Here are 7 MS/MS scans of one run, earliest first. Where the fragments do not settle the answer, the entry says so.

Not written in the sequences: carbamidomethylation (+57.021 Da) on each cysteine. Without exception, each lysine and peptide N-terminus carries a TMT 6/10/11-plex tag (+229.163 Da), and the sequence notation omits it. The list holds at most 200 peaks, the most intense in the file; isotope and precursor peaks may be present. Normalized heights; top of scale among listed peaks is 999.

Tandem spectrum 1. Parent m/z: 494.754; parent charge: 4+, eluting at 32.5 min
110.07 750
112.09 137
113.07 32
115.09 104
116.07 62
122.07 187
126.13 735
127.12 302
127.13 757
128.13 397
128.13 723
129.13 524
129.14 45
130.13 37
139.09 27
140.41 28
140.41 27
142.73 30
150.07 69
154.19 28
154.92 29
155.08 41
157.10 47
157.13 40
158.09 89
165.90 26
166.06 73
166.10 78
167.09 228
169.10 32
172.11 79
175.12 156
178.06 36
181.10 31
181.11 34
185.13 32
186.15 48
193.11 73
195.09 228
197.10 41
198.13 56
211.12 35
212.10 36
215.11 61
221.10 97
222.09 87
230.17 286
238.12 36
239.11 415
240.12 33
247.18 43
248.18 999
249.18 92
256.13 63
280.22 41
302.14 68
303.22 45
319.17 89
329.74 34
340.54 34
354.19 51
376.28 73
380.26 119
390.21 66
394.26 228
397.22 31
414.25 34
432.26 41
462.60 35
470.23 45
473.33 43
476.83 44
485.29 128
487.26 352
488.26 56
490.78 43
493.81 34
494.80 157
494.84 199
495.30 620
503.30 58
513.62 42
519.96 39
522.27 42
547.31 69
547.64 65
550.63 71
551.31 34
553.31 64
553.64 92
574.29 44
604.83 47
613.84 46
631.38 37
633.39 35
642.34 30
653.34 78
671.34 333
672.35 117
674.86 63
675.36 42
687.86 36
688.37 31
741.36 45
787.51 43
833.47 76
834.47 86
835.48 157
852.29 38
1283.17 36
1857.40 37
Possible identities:
1) T(+79.97)HTTALAGRSPSPASGR, probability 0.75
2) THTTALAGRS(+79.97)PSPASGR, probability 0.10
3) THT(+79.97)TALAGRSPSPASGR, probability 0.05
Marked peaks under the best match: imm(H) = 110.07, imm(R-NH3) = 112.09, reporter = 126.13, reporter = 127.12, reporter = 127.13, reporter = 128.13, reporter = 128.13, reporter = 129.13, reporter = 129.14, reporter = 130.13, y(1)-NH3 = 158.09, y(1) = 175.12, y(2)-NH3 = 215.11, intact tag = 230.17, internal SPA-H2O = 238.12, internal SPA = 256.13, y(3)-NH3 = 302.14, y(3) = 319.17, y(4) = 390.21, y(5)-NH3 = 470.23, y(5) = 487.26, y(5) 13C = 488.26, b(3)-H3PO4 = 551.31, y(6) = 574.29, y(13)-H2O²⁺ = 604.83, y(13)²⁺ = 613.84, b(10)²⁺ = 653.34, y(7) = 671.34, y(7) 13C = 672.35, y(8)-NH3 = 741.36

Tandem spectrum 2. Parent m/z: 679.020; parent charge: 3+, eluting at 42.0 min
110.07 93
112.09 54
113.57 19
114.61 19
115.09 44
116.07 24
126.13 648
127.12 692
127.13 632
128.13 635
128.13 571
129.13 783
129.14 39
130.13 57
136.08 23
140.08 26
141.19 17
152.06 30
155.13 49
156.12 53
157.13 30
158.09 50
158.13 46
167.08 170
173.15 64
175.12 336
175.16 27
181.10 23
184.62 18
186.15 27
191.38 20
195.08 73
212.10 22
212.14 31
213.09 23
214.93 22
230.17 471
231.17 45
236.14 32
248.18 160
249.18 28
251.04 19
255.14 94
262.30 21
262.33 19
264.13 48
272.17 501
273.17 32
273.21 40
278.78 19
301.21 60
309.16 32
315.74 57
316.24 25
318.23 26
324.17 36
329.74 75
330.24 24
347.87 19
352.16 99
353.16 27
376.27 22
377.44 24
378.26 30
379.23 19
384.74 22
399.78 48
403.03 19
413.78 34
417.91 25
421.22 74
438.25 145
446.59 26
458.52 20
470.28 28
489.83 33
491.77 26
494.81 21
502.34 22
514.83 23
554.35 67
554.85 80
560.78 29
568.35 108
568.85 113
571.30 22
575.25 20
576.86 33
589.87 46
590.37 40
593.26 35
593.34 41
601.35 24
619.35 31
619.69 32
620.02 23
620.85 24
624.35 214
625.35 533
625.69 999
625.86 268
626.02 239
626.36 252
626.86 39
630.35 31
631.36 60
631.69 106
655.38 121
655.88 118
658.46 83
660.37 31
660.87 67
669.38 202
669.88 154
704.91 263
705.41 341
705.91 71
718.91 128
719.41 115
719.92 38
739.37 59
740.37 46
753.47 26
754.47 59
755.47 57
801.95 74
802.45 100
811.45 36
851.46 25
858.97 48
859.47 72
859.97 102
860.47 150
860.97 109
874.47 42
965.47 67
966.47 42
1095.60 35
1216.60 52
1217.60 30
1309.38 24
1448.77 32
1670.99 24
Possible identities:
1) AKPAM(+15.99)PQDSVPS(+79.97)PR, probability 0.98
Bonds covered: 6 of 13
Marked peaks: imm(R-NH3) = 112.09, reporter = 126.13, reporter = 127.12, reporter = 127.13, reporter = 128.13, reporter = 128.13, reporter = 129.13, reporter = 129.14, reporter = 130.13, y(1)-NH3 = 158.09, y(1) = 175.12, intact tag = 230.17, intact tag 13C = 231.17, y(2)-NH3 = 255.14, y(2) = 272.17, y(2) 13C = 273.17, a(1) = 273.21, b(1) = 301.21, b(2)²⁺ = 329.74, b(2)²⁺ 13C = 330.24, b(3)²⁺ = 378.26, b(4)²⁺ = 413.78, y(4)-H3PO4 = 438.25, y(6)-H3PO4 = 624.35, b(2) = 658.46, y(7)-H3PO4 = 739.37, y(7)-H3PO4 13C = 740.37

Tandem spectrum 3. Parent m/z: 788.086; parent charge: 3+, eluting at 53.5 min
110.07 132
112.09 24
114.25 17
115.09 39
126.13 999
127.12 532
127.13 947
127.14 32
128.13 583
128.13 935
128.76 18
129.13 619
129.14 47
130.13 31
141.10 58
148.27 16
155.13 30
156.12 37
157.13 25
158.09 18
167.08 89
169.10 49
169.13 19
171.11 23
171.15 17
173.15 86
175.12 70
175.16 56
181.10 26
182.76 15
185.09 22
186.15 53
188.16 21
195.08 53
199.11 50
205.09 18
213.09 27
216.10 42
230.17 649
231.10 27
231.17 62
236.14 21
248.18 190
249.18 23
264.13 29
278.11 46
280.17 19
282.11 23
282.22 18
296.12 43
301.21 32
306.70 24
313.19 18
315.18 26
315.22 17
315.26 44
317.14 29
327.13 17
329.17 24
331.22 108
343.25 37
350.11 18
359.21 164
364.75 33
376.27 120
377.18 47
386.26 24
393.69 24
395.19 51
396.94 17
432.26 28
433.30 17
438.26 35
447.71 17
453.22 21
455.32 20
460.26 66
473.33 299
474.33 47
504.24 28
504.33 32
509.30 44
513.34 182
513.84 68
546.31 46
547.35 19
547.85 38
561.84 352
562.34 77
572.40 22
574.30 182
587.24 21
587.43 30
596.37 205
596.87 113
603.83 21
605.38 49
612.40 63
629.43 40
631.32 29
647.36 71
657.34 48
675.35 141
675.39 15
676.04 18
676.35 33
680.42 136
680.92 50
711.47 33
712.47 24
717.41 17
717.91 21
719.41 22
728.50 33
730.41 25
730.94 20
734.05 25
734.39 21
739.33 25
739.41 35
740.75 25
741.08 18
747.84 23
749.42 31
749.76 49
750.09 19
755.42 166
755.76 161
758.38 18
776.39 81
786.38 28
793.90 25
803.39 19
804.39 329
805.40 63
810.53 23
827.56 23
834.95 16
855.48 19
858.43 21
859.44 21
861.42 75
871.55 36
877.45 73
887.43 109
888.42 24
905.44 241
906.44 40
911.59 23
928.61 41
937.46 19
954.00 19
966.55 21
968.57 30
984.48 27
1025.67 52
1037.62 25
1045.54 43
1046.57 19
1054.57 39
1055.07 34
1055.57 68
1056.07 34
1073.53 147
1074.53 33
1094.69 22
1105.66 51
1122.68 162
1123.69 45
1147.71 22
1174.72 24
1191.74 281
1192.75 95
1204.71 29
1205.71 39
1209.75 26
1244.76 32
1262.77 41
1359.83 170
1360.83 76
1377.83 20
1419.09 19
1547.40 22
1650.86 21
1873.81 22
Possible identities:
1) ETNTETPAPS(+79.97)PTVVRPK, probability 0.99
Bonds covered: 14 of 16
Marked peaks: imm(R-NH3) = 112.09, reporter = 126.13, reporter = 127.12, reporter = 127.13, reporter = 127.14, reporter = 128.13, reporter = 128.13, reporter = 129.13, reporter = 129.14, reporter = 130.13, internal PA-CO = 141.10, internal PA = 169.10, internal TP-CO = 171.11, internal TP-H2O = 181.10, internal TP = 199.11, internal TE-H2O = 213.09, internal TN = 216.10, intact tag = 230.17, internal TE = 231.10, intact tag 13C = 231.17, y(3)-NH3²⁺ = 306.70, y(3)²⁺ = 315.22, internal TNT = 317.14, a(1) = 331.22, b(1) = 359.21, y(4)²⁺ = 364.75, y(1) = 376.27, a(2) = 432.26, y(2)-H2O = 455.32, b(2) = 460.26, y(2) = 473.33, y(2) 13C = 474.33, y(7)-H2O²⁺ = 504.33, y(7)²⁺ = 513.34, y(7)²⁺ 13C = 513.84, a(3) = 546.31, y(8)-H3PO4²⁺ = 547.85, b(3) = 574.30, y(9)-H3PO4²⁺ = 596.37, y(9)-H3PO4²⁺ 13C = 596.87, y(3)-NH3 = 612.40, y(3) = 629.43, a(4) = 647.36, b(4)-H2O = 657.34, b(4) = 675.35, b(4) 13C = 676.35, y(11)-H3PO4²⁺ = 680.42, y(11)-H3PO4²⁺ 13C = 680.92, y(4)-NH3 = 711.47, y(4)-NH3 13C = 712.47, y(4) = 728.50, y(12)-H3PO4²⁺ = 730.94, p-H3PO4³⁺ = 755.42, p-H3PO4³⁺ 13C = 755.76, a(5) = 776.39, b(5)-H2O = 786.38, b(5) = 804.39, b(5) 13C = 805.40, y(5)-NH3 = 810.53, y(5) = 827.56, a(6) = 877.45, b(6)-H2O = 887.43, b(6) = 905.44, b(6) 13C = 906.44, y(6)-NH3 = 911.59, y(6) = 928.61, b(7)-H2O = 984.48, y(7) = 1025.67, b(8) = 1073.53, b(8) 13C = 1074.53, y(8)-H3PO4 = 1094.69, y(9)-H3PO4 = 1191.74, y(9)-H3PO4 13C = 1192.75, y(10)-H3PO4 = 1262.77, y(11)-H3PO4 = 1359.83, y(11)-H3PO4 13C = 1360.83

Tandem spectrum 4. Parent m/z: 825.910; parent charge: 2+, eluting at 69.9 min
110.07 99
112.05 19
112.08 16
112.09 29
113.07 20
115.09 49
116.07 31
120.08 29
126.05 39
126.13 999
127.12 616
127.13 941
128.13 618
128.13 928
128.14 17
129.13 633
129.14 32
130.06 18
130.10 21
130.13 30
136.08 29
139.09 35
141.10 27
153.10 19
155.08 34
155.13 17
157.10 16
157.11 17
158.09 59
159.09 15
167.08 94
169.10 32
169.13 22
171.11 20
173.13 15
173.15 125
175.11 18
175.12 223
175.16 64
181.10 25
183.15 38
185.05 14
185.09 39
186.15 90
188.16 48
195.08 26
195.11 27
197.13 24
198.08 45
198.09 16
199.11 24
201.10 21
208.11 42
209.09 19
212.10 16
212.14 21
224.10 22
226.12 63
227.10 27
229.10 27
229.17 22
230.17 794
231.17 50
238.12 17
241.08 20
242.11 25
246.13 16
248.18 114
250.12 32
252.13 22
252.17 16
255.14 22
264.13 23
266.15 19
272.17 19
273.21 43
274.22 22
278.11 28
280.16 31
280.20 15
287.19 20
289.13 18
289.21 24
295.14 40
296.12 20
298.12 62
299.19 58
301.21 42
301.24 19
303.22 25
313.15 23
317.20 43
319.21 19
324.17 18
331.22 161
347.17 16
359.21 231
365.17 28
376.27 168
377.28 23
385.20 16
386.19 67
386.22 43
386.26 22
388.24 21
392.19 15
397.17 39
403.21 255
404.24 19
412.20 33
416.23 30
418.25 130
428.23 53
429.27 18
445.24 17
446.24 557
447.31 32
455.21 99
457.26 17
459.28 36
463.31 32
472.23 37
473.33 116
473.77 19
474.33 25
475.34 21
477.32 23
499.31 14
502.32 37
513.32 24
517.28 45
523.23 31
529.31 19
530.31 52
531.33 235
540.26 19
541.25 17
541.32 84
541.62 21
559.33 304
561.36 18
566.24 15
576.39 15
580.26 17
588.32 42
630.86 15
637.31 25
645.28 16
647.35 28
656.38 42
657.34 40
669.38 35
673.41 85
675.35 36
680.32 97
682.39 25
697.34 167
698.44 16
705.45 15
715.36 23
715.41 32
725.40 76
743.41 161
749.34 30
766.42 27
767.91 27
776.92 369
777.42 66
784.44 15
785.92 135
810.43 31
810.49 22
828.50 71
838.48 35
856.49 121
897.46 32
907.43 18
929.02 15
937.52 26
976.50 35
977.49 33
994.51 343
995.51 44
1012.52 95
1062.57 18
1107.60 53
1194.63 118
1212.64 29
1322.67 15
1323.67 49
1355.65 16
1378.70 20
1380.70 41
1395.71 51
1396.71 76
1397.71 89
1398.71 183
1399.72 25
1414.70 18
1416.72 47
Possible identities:
1) ESIPSLPQS(+79.97)PMR, probability 0.99
Bonds covered: 8 of 11
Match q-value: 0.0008
Marked peaks: imm(R-NH3) = 112.09, reporter = 126.13, reporter = 127.12, reporter = 127.13, reporter = 128.13, reporter = 128.13, reporter = 128.14, reporter = 129.13, reporter = 129.14, reporter = 130.13, internal PS-CO = 157.10, y(1)-H2O = 157.11, y(1)-NH3 = 158.09, internal PS-H2O = 167.08, y(1) = 175.12, internal PS = 185.09, internal PM-CO = 201.10, internal PQ = 226.12, internal PM = 229.10, intact tag = 230.17, intact tag 13C = 231.17, y(2)-NH3 = 289.13, a(1) = 331.22, b(1) = 359.21, y(3)-H2O = 385.20, y(3)-NH3 = 386.19, y(3) = 403.21, a(2) = 418.25, b(2)-H2O = 428.23, b(2) = 446.24, y(4)-H3PO4 = 472.23, a(3) = 531.33, b(3)-H2O = 541.32, b(3) = 559.33, b(4) = 656.38, y(6)-H3PO4 = 697.34, a(5) = 715.41, b(5)-H2O = 725.40, b(5) = 743.41, p-H3PO4²⁺ = 776.92, p-H3PO4²⁺ 13C = 777.42, y(7)-H3PO4 = 810.43, a(6) = 828.50, b(6)-H2O = 838.48, b(6) = 856.49, y(8)-H3PO4 = 897.46, y(9)-H3PO4 = 994.51, y(9)-H3PO4 13C = 995.51, y(10)-H3PO4 = 1107.60, y(11)-H3PO4 = 1194.63

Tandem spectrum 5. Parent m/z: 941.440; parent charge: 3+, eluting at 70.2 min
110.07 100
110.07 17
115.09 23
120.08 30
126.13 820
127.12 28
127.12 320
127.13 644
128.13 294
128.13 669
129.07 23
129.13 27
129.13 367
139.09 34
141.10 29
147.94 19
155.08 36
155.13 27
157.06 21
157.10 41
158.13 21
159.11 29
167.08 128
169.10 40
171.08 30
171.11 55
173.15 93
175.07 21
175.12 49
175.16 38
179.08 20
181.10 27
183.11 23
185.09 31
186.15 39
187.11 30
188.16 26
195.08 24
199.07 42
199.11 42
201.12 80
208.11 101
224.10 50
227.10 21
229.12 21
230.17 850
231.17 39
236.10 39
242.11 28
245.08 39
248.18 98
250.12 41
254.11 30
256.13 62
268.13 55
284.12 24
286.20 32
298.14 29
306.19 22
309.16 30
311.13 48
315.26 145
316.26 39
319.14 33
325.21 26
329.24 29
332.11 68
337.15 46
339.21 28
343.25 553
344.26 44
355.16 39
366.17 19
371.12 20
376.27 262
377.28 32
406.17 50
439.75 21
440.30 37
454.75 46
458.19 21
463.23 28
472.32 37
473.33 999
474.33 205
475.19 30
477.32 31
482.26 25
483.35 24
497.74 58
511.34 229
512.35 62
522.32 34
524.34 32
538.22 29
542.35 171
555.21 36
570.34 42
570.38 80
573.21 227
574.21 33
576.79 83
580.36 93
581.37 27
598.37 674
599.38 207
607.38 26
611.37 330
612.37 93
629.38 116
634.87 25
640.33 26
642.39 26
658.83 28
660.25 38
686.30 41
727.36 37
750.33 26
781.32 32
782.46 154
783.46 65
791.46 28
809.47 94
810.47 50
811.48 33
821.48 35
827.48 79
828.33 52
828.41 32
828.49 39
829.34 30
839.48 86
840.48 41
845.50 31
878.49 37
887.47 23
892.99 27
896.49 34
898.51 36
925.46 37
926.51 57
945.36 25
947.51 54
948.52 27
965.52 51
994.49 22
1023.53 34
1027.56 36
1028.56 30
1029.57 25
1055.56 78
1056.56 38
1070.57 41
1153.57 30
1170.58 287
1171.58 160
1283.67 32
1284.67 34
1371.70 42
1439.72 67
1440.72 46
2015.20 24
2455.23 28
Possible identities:
1) LPASPSGSEDLSSVSSS(+79.97)PTSS(+79.97)PK, probability 0.75
2) LPASPSGSEDLSSVS(+79.97)SSPTSS(+79.97)PK, probability 0.10
3) LPASPSGSEDLSSVSS(+79.97)SPTSS(+79.97)PK, probability 0.05
Marked peaks under the best match: reporter = 126.13, reporter = 127.12, reporter = 127.12, reporter = 127.13, reporter = 128.13, reporter = 128.13, reporter = 129.13, reporter = 129.13, internal PA-CO = 141.10, internal SS-H2O = 157.06, internal SP-CO = 157.10, internal SV-CO = 159.11, internal SP-H2O = 167.08, internal PA = 169.10, internal PT-CO = 171.11, internal SS = 175.07, internal PT-H2O = 181.10, internal LS-H2O = 183.11, internal SP = 185.09, internal SV = 187.11, internal PT = 199.11, internal LS = 201.12, internal PSG-H2O = 224.10, internal DL = 229.12, intact tag = 230.17, intact tag 13C = 231.17, internal PSG = 242.11, internal ED = 245.08, internal PAS = 256.13, a(1) = 315.26, a(1) 13C = 316.26, internal SED = 332.11, b(1) = 343.25, b(1) 13C = 344.26, y(1) = 376.27, y(1) 13C = 377.28, b(2) = 440.30, internal PSGSE = 458.19, y(6)²⁺ = 463.23, y(2) = 473.33, y(2) 13C = 474.33, a(3) = 483.35, y(7)-H3PO4²⁺ = 497.74, b(3) = 511.34, b(3) 13C = 512.35, y(7)-NH3²⁺ = 538.22, y(3)-H3PO4 = 542.35, a(4) = 570.38, internal PSGSED = 573.21, internal PSGSED 13C = 574.21, b(4)-H2O = 580.36, b(4)-H2O 13C = 581.37, b(4) = 598.37, b(4) 13C = 599.38, y(4)-H3PO4 = 629.38, y(3) = 640.33, y(4) = 727.36, b(6) = 782.46, b(6) 13C = 783.46, y(6)-H3PO4 = 827.48, y(5) = 828.41, y(6)-H3PO4 13C = 828.49, b(7) = 839.48, b(7) 13C = 840.48, a(8) = 898.51, y(6) = 925.46, b(8) = 926.51, y(7)-H3PO4 = 994.49, a(9) = 1027.56, a(9) 13C = 1028.56, a(9) 13C2 = 1029.57, b(9) = 1055.56, b(9) 13C = 1056.56, b(10) = 1170.58, b(10) 13C = 1171.58, b(11) = 1283.67, b(11) 13C = 1284.67, b(13)-H2O = 1439.72, b(13)-H2O 13C = 1440.72

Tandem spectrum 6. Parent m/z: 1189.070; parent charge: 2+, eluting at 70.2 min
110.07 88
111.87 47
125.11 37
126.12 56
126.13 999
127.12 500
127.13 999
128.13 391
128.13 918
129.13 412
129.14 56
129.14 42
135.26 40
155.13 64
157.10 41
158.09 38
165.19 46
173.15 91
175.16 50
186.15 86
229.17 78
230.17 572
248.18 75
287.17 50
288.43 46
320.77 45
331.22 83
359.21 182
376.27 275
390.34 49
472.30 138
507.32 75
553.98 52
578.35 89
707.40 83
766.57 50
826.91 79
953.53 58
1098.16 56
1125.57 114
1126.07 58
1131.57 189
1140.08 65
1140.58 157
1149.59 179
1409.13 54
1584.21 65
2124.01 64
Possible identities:
1) EISS(+79.97)PARPCSFEEAMK, probability 0.45
2) EISSPARPCS(+79.97)FEEAMK, probability 0.25
3) EIS(+79.97)SPARPCSFEEAMK, probability 0.15
Marked peaks under the best match: reporter = 126.12, reporter = 126.13, reporter = 127.12, reporter = 127.13, reporter = 128.13, reporter = 128.13, reporter = 129.13, reporter = 129.14, reporter = 129.14, intact tag = 230.17, a(1) = 331.22, b(1) = 359.21, y(1) = 376.27, b(2) = 472.30, y(2) = 507.32, y(3) = 578.35, y(4) = 707.40, p-H3PO4²⁺ = 1140.08, p-H3PO4²⁺ 13C = 1140.58

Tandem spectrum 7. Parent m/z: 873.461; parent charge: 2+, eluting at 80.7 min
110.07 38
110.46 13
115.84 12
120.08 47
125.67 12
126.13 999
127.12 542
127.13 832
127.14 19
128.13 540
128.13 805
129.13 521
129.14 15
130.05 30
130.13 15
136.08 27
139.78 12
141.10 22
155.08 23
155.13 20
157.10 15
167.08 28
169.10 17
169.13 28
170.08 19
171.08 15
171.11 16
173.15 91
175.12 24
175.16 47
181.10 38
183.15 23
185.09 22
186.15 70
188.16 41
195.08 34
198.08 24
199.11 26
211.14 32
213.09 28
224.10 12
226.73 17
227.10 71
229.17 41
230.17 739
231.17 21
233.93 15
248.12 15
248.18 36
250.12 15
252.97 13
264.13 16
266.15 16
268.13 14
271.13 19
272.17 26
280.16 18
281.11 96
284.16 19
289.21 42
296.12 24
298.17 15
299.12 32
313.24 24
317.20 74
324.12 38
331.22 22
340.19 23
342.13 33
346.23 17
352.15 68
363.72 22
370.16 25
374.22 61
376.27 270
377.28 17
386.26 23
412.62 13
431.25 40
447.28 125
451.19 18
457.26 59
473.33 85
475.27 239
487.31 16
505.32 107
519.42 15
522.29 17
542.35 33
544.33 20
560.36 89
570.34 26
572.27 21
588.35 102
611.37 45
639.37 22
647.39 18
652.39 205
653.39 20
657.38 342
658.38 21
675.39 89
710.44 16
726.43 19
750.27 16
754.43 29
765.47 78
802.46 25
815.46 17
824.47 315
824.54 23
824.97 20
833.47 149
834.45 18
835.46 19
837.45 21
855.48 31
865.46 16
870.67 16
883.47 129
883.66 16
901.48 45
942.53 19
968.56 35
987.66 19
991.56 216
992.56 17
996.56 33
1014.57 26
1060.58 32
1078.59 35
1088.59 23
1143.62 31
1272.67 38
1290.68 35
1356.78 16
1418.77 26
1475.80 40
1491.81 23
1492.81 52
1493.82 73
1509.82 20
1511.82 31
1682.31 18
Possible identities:
1) SGTLS(+79.97)PEIFEK, probability 0.99
Bonds covered: 9 of 10
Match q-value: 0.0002
Marked peaks: imm(F) = 120.08, reporter = 126.13, reporter = 127.12, reporter = 127.13, reporter = 127.14, reporter = 128.13, reporter = 128.13, reporter = 129.13, reporter = 129.14, reporter = 130.13, internal PE-CO = 199.11, internal PE = 227.10, intact tag = 230.17, intact tag 13C = 231.17, a(1) = 289.21, b(1) = 317.20, internal PEI = 340.19, a(2) = 346.23, b(2) = 374.22, y(1) = 376.27, y(1) 13C = 377.28, a(3) = 447.28, b(3)-H2O = 457.26, b(3) = 475.27, y(2)-H2O = 487.31, y(2) = 505.32, a(4) = 560.36, b(4)-H2O = 570.34, b(4) = 588.35, y(3) = 652.39, y(3) 13C = 653.39, b(5)-H3PO4 = 657.38, b(5)-H3PO4 13C = 658.38, b(6)-H3PO4 = 754.43, y(4) = 765.47, p-H3PO4²⁺ = 824.47, p-H3PO4²⁺ 13C = 824.97, b(7)-H3PO4 = 883.47, y(6) = 991.56, y(6) 13C = 992.56, b(8)-H3PO4 = 996.56, y(7)-H3PO4 = 1060.58, b(9)-H3PO4 = 1143.62, b(10)-H3PO4 = 1272.67

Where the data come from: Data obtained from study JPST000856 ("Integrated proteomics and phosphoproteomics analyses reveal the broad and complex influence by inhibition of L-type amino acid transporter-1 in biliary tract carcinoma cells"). The sample analysed here came from Homo sapiens. Four biliary tract cancer cell lines were treated with the LAT1-specific inhibitor JPH203 to examine changes in protein expression and phosphorylation signalling. Treated and control samples of each cell line were labelled with tandem mass tags and analysed as whole proteome and as IMAC-enriched phosphoproteome, each labelled set split into several fractions. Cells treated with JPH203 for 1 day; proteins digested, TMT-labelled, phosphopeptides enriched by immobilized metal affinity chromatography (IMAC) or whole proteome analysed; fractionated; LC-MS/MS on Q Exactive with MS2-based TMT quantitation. Experimental condition: strain: HuCCT1; material: biliary tract cancer cells; extract: IMAC phosphopeptide enrichment. Digest: trypsin. What were the spectra measured on? Q Exactive.